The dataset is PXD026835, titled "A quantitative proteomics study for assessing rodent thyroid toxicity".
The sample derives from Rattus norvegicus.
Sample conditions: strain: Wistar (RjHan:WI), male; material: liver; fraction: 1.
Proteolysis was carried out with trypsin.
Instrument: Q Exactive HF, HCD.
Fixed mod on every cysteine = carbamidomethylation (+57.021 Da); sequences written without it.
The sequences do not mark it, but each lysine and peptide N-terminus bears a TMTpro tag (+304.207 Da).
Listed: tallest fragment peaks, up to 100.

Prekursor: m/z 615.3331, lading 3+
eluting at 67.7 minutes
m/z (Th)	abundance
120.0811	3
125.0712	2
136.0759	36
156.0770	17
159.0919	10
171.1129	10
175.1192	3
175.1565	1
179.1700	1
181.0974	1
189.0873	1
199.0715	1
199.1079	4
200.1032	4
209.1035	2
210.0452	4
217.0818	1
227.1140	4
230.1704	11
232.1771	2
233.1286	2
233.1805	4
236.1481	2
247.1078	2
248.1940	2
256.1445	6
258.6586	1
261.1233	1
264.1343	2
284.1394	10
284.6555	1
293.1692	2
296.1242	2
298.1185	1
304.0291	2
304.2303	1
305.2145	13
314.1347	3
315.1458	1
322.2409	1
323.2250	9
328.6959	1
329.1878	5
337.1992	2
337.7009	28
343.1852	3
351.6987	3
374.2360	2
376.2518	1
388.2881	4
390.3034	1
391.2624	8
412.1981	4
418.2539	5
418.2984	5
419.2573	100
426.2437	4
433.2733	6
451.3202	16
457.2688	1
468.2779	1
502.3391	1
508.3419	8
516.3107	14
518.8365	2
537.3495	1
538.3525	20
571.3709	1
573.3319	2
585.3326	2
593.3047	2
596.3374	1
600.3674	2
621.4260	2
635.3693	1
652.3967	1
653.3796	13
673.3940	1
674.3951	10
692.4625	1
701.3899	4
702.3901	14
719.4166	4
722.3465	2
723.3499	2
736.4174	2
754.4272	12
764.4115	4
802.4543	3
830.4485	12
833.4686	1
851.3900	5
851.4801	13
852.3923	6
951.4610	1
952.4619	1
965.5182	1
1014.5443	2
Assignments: imm(Y) = 136.08; imm(W) = 159.09; internal PT-CO = 171.11; internal PT-H2O = 181.10; internal TD-CO = 189.09; internal TD-H2O = 199.07; internal PT = 199.11; internal TD = 217.08; internal YP-CO = 233.13; internal PW-CO = 256.14; internal YP = 261.12; internal PW = 284.14; internal PTD-H2O = 296.12; intact tag = 305.21; internal PTD = 314.13; internal WQ = 315.15; a1 = 391.26; internal PWQ = 412.20; b1 = 419.26; y5++ = 426.24; y1 = 451.32; b2 = 516.31; y2 = 538.35; y3-H2O = 635.37; y3 = 653.38; a3 = 674.40; b3 = 702.39; y4-H2O = 736.42; y4 = 754.43; a4 = 802.45; b4 = 830.45; y5-H2O = 833.47; y5 = 851.48; y6 = 1014.54
Rank 1: NPWQYPTDSK
ID confidence: 99%
PTMs: only the fixed ones
Elemental formula: C72[13C]14H128N16[15N]4O24
Monoisotopic mass: 1842.9761 Da
Precursor mass error: +0.7 ppm
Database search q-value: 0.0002
Source protein: 2-hydroxyacyl-CoA lyase 1 (Hacl1, Q8CHM7)
Protein's organism: Rattus norvegicus
Order not fixed by the main ion series: none